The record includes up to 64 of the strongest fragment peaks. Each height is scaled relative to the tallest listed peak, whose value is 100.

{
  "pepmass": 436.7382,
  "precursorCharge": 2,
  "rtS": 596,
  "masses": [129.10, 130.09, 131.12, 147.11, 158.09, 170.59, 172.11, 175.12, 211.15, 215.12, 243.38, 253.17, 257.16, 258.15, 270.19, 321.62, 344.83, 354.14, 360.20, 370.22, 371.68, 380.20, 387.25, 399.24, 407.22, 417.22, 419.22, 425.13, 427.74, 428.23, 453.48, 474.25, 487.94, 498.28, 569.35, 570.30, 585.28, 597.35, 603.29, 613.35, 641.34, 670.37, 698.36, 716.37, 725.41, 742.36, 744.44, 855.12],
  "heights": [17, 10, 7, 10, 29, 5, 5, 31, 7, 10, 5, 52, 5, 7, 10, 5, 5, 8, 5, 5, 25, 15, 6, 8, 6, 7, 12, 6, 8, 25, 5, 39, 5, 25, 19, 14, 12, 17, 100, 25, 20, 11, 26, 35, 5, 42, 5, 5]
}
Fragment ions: y1 +R (175.12), y4 +GAG (360.20), y5 +G (417.22), y6 +G (474.25), y7 +E (603.29), y8++ +R (380.20), b2 +LR (270.19), b3 +E (399.24), b6 +GGG (570.30), b7 +A (641.34), b8 +G (698.36), y1-NH3 (158.09), y2-NH3 (215.12), y7-H2O (585.28), y8-NH3 (742.36), y8-NH3++ (371.68), b2-NH3 (253.17), a7 (613.35), a8 (670.37), p-H2O++ (427.74), p-NH3++ (428.23)
Proposed peptides:
1) LREGGGAGR: very strong, 99%
Mass error: -0.6 ppm
Bond coverage: 8 of 8
Protein's organism: Trichoplusia ni
Order not fixed by the main ion series: none

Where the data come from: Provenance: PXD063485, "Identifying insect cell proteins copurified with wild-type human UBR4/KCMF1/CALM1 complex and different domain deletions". Source species: Trichoplusia ni. Conditions of this sample: strain: High Five cells; material: purified recombinant human UBR4/KCMF1/CALM1 complex with copurified insect proteins; extract: HisTrap affinity and size-exclusion purification. Protein digestion was performed with trypsin. Spectra from Orbitrap Exploris 480, fragmentation method HCD.